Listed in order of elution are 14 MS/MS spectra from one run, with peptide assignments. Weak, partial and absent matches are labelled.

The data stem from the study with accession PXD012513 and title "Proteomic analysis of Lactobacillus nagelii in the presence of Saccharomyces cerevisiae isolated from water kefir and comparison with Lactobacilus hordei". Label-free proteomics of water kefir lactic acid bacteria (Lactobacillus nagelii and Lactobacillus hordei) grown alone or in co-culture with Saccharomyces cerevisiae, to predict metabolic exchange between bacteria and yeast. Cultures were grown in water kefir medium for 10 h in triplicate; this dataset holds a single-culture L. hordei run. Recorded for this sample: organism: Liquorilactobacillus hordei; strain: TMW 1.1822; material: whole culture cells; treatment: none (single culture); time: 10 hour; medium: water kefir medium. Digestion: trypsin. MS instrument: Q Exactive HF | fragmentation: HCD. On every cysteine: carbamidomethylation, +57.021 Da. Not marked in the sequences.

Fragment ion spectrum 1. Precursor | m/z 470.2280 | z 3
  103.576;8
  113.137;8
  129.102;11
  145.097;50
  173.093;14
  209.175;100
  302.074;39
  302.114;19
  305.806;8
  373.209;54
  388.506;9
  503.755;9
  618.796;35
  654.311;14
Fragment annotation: 373.209 y3; 618.796 y10(2+); 654.311 y11(2+); 173.093 b2; 129.102 y1-H2O; 145.097 a2
Shortlist:
1) TAGDYREKDPEK, probability 90%
Formula: C59H93N17O23 | Calculated mass: 1407.6630 Da | Backbone bonds with an ion: 3 of 11

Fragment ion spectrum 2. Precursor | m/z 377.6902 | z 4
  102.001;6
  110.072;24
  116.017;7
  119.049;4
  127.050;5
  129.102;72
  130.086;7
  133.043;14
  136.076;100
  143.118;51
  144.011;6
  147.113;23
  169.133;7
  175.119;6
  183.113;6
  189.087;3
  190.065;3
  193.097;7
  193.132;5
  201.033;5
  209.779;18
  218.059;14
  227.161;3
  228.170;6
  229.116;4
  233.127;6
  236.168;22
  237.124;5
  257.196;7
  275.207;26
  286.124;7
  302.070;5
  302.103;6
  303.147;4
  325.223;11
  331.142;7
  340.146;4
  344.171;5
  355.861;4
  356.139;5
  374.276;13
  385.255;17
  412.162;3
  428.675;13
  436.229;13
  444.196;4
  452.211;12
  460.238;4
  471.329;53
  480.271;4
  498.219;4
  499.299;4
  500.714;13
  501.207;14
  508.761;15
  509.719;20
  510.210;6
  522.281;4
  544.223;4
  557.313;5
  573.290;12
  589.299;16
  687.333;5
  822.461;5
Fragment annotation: nothing assigned
Shortlist: unknown

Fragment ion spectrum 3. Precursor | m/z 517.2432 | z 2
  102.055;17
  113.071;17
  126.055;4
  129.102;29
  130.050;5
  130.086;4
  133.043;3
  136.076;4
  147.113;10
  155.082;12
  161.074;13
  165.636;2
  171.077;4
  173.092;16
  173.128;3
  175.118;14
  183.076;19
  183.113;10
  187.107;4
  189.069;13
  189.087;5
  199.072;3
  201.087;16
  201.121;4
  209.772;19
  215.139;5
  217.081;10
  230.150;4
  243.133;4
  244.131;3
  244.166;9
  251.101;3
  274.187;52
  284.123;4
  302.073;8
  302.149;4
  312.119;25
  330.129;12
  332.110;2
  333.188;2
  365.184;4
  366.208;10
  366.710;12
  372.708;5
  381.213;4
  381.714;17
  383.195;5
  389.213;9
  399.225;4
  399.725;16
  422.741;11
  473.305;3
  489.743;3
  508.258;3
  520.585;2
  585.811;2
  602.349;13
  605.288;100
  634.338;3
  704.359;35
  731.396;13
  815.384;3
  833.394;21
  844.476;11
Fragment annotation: nothing assigned
Shortlist: no reliable match

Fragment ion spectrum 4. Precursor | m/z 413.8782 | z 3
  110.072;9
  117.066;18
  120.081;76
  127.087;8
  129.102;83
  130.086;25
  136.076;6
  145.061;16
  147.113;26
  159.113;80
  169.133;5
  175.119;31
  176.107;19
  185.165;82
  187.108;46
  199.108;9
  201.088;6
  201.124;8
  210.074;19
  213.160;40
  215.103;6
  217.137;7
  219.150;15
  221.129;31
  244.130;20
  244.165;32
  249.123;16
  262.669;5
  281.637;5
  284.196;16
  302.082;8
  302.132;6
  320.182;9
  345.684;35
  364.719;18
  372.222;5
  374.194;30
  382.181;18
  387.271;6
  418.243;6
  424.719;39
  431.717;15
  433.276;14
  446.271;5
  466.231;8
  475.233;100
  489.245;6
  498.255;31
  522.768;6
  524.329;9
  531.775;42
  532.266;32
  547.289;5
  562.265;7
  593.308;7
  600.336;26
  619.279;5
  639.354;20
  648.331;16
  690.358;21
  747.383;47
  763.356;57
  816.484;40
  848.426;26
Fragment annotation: 147.113 y1; 648.331 y6; 382.181 y7(2+); 763.356 b7; 129.102 y1-H2O; 130.086 y1-NH3; 372.222 b3-H2O; 136.076 Imm-Y
Shortlist:
1) YLISDNGDSKK, probability 75%

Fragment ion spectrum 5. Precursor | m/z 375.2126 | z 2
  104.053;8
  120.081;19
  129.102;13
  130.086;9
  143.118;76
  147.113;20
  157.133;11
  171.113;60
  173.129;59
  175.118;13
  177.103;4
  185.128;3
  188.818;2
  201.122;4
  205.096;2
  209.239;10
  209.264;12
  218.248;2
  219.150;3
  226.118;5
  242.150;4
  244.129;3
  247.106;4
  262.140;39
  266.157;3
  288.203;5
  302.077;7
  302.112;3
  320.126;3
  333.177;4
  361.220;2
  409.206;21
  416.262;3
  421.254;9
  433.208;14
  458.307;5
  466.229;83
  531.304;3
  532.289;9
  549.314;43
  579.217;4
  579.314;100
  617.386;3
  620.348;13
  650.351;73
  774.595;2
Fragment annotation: nothing assigned
Shortlist: no peptide assigned

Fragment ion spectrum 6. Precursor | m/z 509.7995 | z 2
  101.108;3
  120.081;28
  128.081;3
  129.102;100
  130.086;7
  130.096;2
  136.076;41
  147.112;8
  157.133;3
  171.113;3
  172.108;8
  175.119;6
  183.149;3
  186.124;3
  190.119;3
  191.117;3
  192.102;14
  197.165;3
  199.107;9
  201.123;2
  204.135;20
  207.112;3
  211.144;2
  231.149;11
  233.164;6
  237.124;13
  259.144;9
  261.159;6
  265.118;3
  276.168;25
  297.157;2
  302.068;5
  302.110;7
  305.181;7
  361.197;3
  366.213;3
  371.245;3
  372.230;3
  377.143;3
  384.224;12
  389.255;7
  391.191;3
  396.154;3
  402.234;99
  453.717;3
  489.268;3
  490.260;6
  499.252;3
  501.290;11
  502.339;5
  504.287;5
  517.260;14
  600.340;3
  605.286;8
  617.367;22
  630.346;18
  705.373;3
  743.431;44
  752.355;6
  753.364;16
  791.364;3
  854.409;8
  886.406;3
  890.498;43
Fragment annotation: nothing assigned
Shortlist: none found

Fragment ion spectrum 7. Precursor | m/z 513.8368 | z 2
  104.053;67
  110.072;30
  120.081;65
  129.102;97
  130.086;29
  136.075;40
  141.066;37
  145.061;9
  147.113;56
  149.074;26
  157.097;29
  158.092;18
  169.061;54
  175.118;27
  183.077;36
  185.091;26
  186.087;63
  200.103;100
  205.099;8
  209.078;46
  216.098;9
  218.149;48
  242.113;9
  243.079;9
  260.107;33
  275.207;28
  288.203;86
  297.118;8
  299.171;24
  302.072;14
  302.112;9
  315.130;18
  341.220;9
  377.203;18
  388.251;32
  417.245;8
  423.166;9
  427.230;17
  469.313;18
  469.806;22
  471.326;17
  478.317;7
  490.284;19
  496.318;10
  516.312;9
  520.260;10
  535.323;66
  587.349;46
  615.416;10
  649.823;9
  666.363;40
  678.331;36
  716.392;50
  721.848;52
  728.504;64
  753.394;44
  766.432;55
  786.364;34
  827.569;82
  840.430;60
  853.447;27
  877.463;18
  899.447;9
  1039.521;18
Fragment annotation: 147.113 y1; 275.207 y2; 615.416 y5; 728.504 y6; 827.569 y7; 478.317 y8(2+); 200.103 b2; 299.171 b3; 129.102 y1-H2O; 130.086 y1-NH3; 469.806 y8-NH3(2+); 183.077 b2-NH3; 341.220 internal-QVL; 469.313 internal-NLLK
Shortlist:
1) AQVLNLLKK, probability 95%
Formula: C47H87N13O12 | Calculated mass: 1025.6597 Da | Backbone bonds with an ion: 6 of 8

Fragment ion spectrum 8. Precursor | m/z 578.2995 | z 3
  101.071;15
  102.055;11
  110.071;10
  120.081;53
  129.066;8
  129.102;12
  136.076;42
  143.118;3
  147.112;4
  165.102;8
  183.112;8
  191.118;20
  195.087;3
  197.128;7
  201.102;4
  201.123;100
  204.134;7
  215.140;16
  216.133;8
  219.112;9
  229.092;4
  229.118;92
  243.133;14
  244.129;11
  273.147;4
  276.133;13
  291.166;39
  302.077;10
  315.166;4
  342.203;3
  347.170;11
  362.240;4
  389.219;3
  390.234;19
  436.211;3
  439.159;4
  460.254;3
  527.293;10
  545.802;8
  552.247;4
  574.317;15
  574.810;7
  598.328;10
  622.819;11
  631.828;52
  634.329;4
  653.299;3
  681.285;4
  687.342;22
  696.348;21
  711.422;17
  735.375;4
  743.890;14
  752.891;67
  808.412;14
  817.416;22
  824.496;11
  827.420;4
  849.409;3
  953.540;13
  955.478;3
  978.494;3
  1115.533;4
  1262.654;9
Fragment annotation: nothing assigned
Shortlist: unidentified

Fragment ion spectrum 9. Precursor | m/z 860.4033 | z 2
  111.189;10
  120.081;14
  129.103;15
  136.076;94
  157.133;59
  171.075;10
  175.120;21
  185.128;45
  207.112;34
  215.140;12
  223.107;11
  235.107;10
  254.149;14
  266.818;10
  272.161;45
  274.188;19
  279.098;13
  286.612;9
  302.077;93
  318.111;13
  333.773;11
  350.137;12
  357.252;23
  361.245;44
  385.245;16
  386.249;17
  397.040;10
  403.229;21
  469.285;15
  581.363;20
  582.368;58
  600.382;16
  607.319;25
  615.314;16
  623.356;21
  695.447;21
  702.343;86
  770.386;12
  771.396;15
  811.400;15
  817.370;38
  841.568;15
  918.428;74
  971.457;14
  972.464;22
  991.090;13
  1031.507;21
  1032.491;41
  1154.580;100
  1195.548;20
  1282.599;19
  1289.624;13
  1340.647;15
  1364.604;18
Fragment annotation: nothing assigned
Shortlist: unknown
A peptide near this m/z would explain some peaks: ALSMTGGHGDGPNVSYLTDSPDEVR (3+), giving 175.120 y1; 185.128 b2; 272.161 b3; 274.188 y2; 403.229 y3; 702.343 y6; 817.370 y7; 1031.507 y9

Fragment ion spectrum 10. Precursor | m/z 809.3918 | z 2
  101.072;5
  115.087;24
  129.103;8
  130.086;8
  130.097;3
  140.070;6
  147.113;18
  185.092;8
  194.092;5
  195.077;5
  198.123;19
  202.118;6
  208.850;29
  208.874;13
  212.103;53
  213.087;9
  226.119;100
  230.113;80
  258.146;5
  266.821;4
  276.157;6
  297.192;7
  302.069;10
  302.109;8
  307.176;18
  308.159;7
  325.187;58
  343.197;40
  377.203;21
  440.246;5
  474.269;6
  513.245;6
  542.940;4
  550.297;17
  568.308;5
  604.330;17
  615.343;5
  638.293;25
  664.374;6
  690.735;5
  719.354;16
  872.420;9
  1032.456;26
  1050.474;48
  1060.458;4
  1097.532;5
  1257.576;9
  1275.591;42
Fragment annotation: nothing assigned
Shortlist: no confident match

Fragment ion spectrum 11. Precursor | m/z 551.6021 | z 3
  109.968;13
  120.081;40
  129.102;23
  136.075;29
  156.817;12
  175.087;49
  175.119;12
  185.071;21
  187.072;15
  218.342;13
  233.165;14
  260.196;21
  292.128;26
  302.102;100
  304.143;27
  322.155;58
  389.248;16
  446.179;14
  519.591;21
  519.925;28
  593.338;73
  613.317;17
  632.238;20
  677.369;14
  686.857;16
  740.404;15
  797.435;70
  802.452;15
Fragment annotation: nothing assigned
Shortlist: not identified

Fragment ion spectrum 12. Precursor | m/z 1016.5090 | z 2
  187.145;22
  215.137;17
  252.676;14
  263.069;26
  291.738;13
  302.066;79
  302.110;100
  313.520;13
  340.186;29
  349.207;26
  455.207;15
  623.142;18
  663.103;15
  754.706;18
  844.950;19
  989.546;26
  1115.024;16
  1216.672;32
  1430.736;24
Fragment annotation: 349.207 y3; 989.546 y9; 1216.672 y11; 263.069 b2; 340.186 internal-PLE
Shortlist:
1) DM[Oxidation]PLEDVQVETPITVTTK, probability 60%

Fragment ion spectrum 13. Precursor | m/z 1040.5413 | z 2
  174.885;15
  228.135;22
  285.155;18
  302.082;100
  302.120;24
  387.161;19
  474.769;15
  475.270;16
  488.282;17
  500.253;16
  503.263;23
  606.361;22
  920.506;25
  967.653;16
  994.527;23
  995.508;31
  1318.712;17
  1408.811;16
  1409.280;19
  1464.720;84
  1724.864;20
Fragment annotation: 606.361 y5; 920.506 y8; 1464.720 y13; 1724.864 y15; 228.135 b2; 285.155 b3; 503.263 b5
Shortlist:
1) VQGAFISDQDVTNVVNFVK, probability 90%
Formula: C93H146N24O30 | Calculated mass: 2079.0637 Da | Backbone bonds with an ion: 7 of 18

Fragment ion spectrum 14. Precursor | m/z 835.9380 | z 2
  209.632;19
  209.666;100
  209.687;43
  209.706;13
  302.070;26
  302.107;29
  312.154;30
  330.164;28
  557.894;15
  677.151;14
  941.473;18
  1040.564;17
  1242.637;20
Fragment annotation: 941.473 y8; 1040.564 y9; 1242.637 y11; 330.164 b3; 312.154 b3-H2O
Shortlist:
1) DTIVTTVM[Oxidation]SNIGLYK, probability 75%
2) DTIVTTVM[Oxidation]SNLGLYK, probability 15%
Leucine and isoleucine cannot be told apart here.